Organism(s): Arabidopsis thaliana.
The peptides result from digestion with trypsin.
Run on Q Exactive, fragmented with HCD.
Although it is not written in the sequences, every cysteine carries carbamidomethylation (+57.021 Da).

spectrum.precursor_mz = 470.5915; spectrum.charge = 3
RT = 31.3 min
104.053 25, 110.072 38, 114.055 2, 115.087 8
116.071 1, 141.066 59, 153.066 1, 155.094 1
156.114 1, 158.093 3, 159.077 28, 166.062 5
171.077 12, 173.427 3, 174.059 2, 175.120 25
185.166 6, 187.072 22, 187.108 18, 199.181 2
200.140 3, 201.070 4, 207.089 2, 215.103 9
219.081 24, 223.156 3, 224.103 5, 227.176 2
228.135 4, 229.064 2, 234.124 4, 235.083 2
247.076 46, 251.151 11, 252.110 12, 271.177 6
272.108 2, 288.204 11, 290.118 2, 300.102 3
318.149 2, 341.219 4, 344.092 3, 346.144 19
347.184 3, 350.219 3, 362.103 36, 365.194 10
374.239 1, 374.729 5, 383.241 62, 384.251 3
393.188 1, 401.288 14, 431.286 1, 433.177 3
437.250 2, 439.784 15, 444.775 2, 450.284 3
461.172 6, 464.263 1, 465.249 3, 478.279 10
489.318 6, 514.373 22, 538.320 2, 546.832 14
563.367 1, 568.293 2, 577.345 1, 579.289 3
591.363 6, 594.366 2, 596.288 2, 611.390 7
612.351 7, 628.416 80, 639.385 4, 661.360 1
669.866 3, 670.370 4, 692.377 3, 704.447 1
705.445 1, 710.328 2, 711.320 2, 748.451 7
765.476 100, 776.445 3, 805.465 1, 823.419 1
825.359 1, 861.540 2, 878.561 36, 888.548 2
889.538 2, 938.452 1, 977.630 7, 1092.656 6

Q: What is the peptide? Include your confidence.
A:
1) ADMDVIHNLIIR, 0.99

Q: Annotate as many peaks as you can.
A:
Imm-M: 104.053
Imm-H: 110.072
y1-NH3: 158.093
a2: 159.077
y1: 175.120
b2: 187.072
DV-CO internal: 187.108
LI-CO internal: 199.181
NL-CO internal: 200.140
DV internal: 215.103
DM-CO internal: 219.081
IH-CO internal: 223.156
LI internal: 227.176
NL internal: 228.135
DM internal: 247.076
IH internal: 251.151
HN internal: 252.110
y2-NH3: 271.177
y2: 288.204
a3: 290.118
b3-H2O: 300.102
NLI internal: 341.219
MDV internal: 346.144
VIH internal: 350.219
DMD internal: 362.103
IHN internal: 365.194
y6-NH3 2+: 374.729
y6 2+: 383.241
y3: 401.288
y7 2+: 439.784
DMDV internal: 461.172
VIHN internal: 464.263
DVIH internal: 465.249
IHNL internal: 478.279
y8 2+: 489.318
y4: 514.373
y9-NH3 2+: 538.320
y9 2+: 546.832
y5-NH3: 611.390
y10 2+: 612.351
y5: 628.416
y11 2+: 669.866
y11 2+ iso1: 670.370
y6-NH3: 748.451
y6: 765.476
y7-NH3: 861.540
y7: 878.561
y8: 977.630
y9: 1092.656

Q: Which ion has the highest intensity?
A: It is y6 at m/z 765.476: the last 6 residues (HNLIIR), charge 1+.